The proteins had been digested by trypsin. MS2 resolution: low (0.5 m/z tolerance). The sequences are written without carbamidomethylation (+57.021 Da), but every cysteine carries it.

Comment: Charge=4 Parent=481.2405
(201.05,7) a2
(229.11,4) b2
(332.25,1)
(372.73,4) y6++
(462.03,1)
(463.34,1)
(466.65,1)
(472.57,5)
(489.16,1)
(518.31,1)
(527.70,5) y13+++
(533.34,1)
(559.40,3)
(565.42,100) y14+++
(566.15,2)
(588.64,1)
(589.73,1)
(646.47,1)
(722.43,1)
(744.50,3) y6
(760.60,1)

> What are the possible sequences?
{"DILDGK[Label:13C(6)15N(2)]YDHIPEDAFR[Label:13C(6)15N(4)]": "almost certain, 99%"}

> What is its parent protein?
ATP synthase subunit beta (atpD, A6QIU7), residues 436 to 451.

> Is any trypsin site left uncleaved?
None were missed.

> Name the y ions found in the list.
y6, y13 and y14.

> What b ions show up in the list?
b2.